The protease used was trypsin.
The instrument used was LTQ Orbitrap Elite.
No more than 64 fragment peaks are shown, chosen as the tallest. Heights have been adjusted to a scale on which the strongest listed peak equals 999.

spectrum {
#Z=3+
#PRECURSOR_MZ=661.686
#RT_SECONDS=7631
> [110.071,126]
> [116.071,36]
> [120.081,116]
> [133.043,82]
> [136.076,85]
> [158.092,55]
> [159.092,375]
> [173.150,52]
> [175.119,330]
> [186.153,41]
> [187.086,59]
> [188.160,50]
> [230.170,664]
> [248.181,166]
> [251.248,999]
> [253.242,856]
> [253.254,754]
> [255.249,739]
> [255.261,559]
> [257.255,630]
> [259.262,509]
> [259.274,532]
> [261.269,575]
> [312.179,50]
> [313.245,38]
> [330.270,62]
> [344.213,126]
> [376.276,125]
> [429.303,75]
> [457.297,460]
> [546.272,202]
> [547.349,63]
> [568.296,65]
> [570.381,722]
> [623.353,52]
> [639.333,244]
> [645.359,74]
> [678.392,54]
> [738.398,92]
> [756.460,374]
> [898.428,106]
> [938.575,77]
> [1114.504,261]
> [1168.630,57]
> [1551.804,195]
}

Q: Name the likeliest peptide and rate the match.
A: (tmt)-NIIWISEC(cam)VAQQHR - 99%

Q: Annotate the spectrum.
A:
- y1, 175.119
- y2, 312.179
- y4, 568.296
- y5, 639.333
- y6, 738.398
- y7, 898.428
- y9, 1114.504
- b1, 344.213
- b2, 457.297
- b3, 570.381
- b4, 756.460
- y1-NH3, 158.092
- a2, 429.303
- imm. H, 110.071
- imm. C(cam), 133.043
- imm. W, 159.092
- tag ion, 230.170

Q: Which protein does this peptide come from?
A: V-type proton ATPase subunit (MGAL_10B042945, A0A8B6G7D2), residues 328 to 341.